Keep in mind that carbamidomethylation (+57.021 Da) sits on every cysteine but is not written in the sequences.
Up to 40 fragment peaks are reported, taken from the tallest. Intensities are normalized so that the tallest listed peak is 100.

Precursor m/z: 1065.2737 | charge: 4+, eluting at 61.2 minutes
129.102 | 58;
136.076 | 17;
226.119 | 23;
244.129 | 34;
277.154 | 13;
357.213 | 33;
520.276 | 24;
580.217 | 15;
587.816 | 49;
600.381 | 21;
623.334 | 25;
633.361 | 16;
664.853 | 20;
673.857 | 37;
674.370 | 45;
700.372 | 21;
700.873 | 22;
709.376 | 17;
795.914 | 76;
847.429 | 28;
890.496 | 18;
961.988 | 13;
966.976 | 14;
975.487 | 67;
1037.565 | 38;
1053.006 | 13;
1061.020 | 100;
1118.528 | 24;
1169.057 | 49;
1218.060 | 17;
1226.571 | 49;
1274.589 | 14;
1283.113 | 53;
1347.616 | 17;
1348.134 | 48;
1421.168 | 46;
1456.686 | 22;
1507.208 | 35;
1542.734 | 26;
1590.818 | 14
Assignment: KDLYLASVFHATAFELDTDGNPFDQDIYGREELRSPK - 99%
Modifications: none
Monoisotopic mass: 4257.0655 Da
Precursor mass error: +0.1 ppm
Intensity explained: 92%
Bond coverage: 19 of 36
Protein: Serpin H1 (SERPINH1, P50454)
Residues: 344-380
Taxon: Homo sapiens
Measured neutral mass: 4257.066 Da
Order not shown by the fragments: K1-D2, A6-V8, F14-E15, G20-N21, P22-D24, Q25-D26, I27-E32, L33-K37
Peak annotations: y5 at 600.381, y11^2+ at 674.370, y13 at 1590.818, y13^2+ at 795.914, y16^2+ at 975.487, y18^2+ at 1061.020, y19^2+ at 1118.528, y20^2+ at 1169.057, y21^2+ at 1226.571, y22^2+ at 1283.113, y24^2+ at 1421.168, y25^2+ at 1456.686, y26^2+ at 1507.208, y27^2+ at 1542.734, b2 at 244.129, b3 at 357.213, b4 at 520.276, b5 at 633.361, b8 at 890.496, b9 at 1037.565, b10^2+ at 587.816, b11^2+ at 623.334, b12^2+ at 673.857, b13^2+ at 709.376, b15^2+ at 847.429, y1-18 at 129.102, y16-17^2+ at 966.976, y21-17^2+ at 1218.060, y22-17^2+ at 1274.589, b2-18 at 226.119, b12-18^2+ at 664.853, b13-18^2+ at 700.372, int. LY at 277.154, Imm-Y at 136.076, b13-18^2+ 13C at 700.873

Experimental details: The sample material stems from Homo sapiens. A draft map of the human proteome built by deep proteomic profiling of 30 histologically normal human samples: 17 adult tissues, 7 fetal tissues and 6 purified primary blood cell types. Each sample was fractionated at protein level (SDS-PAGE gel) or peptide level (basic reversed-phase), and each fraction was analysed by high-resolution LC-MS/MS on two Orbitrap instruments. Peptides were generated by digestion with trypsin. These are HCD spectra.